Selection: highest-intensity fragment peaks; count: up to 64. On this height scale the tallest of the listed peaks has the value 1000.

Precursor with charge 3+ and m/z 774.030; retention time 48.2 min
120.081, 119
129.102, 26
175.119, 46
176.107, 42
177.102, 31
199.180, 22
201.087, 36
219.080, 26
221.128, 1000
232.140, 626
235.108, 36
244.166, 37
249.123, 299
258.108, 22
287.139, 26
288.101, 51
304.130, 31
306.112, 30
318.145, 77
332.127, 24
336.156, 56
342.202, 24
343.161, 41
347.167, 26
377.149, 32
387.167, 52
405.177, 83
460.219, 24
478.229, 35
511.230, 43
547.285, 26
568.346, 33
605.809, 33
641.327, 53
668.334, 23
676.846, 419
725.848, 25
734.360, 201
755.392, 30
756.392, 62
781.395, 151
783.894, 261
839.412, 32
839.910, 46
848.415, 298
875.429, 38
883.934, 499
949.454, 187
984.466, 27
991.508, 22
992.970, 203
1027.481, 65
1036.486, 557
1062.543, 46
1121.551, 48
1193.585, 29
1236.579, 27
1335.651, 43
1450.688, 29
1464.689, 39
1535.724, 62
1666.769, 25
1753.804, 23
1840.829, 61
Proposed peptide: TFSSMAEVDAAMAARPHSIDGR
Confidence: 0.99
Matched intensity: 88%; Bond coverage: 15 of 21; Source protein: Heterogeneous nuclear ribonucleoproteins A2/B1 (HNRNPA2B1, P22626)
Marked peaks:
imm(F) 120.081
y1 175.119
AE internal 201.087
SM internal 219.080
a2 221.128
y2 232.140
FS internal 235.108
b2 249.123
DAA internal 258.108
SSM-H2O internal 288.101
SSM internal 306.112
b3-H2O 318.145
MAE internal 332.127
b3 336.156
y3 347.167
SSMA internal 377.149
b4-H2O 405.177
y5 547.285
y11^2 605.809
y12^2 641.327
y13-NH3^2 668.334
y13^2 676.846
y14-NH3^2 725.848
y14^2 734.360
y7 781.395
y15^2 783.894
y16-H2O^2 839.412
y16-NH3^2 839.910
y16^2 848.415
y17-NH3^2 875.429
y17^2 883.934
y18^2 949.454
y19-NH3^2 984.466
y9-NH3 991.508
y19^2 992.970
y20-H2O^2 1027.481
y20^2 1036.486
y10-NH3 1062.543
y11-NH3 1193.585
y13-NH3 1335.651
y14-NH3 1450.688

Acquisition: Sample organism: Homo sapiens. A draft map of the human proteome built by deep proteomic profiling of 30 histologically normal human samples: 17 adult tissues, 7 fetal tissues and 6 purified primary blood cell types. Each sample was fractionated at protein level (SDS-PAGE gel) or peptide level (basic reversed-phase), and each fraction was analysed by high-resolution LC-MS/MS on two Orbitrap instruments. Recorded for this sample: clinical group: histologically normal; time: adult; material: monocytes; extract: basic reversed-phase peptide fractionation; method: basic reversed-phase fractionation, LTQ Orbitrap Elite; fraction: 11. MS2 fragmentation method: HCD.